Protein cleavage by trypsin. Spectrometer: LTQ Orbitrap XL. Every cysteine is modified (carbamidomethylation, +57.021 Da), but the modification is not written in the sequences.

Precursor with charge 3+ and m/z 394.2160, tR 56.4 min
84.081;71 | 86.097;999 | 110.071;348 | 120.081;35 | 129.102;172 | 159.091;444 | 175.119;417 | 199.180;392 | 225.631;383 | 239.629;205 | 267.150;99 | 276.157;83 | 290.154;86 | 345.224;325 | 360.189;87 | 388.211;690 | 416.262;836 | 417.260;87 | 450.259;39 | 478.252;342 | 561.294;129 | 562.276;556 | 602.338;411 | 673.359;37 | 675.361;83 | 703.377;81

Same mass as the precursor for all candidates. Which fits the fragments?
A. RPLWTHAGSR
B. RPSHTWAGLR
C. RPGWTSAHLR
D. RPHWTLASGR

Pick B, RPSHTWAGLR. Matched b and y ion counts: 1 for A, 7 for B, 1 for C and 1 for D.

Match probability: 99%
Explained peaks:
immonium L/I 86.10
immonium H 110.07
immonium W 159.09
y1 175.12
b4++ 239.63
b5++ 290.15
y3 345.22
prec-H2O+++ 388.21
y4 416.26
a4 450.26
b4 478.25
b5-H2O 561.29
b5-NH3 562.28
y5 602.34